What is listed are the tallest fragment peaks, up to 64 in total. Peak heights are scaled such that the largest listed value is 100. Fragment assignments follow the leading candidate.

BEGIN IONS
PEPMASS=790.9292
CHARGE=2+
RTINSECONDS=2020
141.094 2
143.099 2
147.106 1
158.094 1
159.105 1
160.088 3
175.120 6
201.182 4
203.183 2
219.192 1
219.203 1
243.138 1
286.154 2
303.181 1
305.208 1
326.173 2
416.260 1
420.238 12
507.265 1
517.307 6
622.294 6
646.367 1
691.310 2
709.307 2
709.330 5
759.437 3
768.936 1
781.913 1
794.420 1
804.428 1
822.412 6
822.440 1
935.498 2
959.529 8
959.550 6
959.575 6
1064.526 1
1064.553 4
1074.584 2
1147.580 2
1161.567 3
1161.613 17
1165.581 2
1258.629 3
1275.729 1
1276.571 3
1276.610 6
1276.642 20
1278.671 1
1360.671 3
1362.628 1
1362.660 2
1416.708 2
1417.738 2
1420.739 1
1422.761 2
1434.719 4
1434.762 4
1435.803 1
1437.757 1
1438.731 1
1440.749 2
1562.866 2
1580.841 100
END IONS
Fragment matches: 175.120 = y1 +R; 303.181 = y2 +Q; 416.260 = y3 +L; 517.307 = y4 +T; 759.437 = y6 +LE; 959.550 = y8 +SI; 1074.584 = y9 +D; 1161.613 = y10 +S; 420.238 = b1 +[+304.2054]-D; 507.265 = b2 +S; 622.294 = b3 +D; 709.330 = b4 +S; 822.412 = b5 +I; 935.498 = b6 +L; 1064.553 = b7 +E; 1165.581 = b8 +T; 1278.671 = b9 +L; 158.094 = y1-NH3; 286.154 = y2-NH3; 691.310 = b4-H2O; 1147.580 = b8-H2O; 794.420 = a5; 781.913 = prec-H2O++; 1580.841 = prec
Peptide candidates:
* [+304.2054]-DSDSILETLQR (highly likely)
Chemical formula: C59[13C]7H113N18[15N]O25
Error: +4.9 ppm
Backbone bonds with an ion: 10 of 10
Residues the ladder does not order: none

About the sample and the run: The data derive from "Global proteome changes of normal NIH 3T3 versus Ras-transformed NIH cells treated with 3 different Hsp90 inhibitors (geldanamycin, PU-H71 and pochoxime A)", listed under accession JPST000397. Sample organism: Mus musculus. Recorded for this sample: material: cultured fibroblast cells; time: 24 h treatment; medium: DMEM with 10% fetal bovine serum; mixed in run: normal NIH-3T3 and Ras-transformed NIH-3T3 cells treated with vehicle (DMSO), geldanamycin, PU-H71 or pochoxime A. The protease used was trypsin. Measurements were performed with TripleTOF 5600 as the instrument.